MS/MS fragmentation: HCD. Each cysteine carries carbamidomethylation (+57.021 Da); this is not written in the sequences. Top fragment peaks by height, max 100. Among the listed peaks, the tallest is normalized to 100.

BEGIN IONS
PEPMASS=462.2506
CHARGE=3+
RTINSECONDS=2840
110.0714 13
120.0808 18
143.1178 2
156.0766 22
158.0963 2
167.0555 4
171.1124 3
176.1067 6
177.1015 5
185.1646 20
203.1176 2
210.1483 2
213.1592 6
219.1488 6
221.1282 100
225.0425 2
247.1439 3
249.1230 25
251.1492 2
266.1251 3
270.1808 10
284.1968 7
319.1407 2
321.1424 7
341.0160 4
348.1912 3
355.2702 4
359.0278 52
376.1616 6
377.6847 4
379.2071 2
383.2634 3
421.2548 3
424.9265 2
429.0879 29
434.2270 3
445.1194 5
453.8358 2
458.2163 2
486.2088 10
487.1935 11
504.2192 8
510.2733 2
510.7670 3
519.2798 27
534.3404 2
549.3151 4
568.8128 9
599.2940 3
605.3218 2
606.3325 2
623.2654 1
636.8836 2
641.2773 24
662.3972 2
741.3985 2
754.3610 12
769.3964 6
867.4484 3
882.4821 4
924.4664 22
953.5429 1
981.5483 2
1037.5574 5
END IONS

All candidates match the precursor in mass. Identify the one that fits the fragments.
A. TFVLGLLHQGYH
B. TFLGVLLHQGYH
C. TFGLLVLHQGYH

A = TFVLGLLHQGYH. Number of matched b and y ions: 16 for A, 12 for B and 10 for C.

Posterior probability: 0.99
What each peak is:
ion	m/z
Imm-H	110.0714
Imm-F	120.0808
internal-LG-CO	143.1178
y1	156.0766
internal-LG	171.1124
internal-VL-CO	185.1646
internal-VL	213.1592
internal-FV-CO	219.1488
a2	221.1282
internal-FV	247.1439
b2	249.1230
internal-LH	251.1492
internal-HQ	266.1251
internal-VLG	270.1808
internal-LGL	284.1968
y2	319.1407
y5(2+)	321.1424
b3	348.1912
y3	376.1616
y6(2+)	377.6847
internal-LHQ	379.2071
internal-VLGL	383.2634
internal-GLLH	421.2548
y7(2+)	434.2270
y4-H2O	486.2088
y4-NH3	487.1935
y4	504.2192
y9-NH3(2+)	510.7670
y9(2+)	519.2798
y10(2+)	568.8128
b11-H2O(2+)	606.3325
y5	641.2773
y6	754.3610
y7	867.4484
y8	924.4664
y9	1037.5574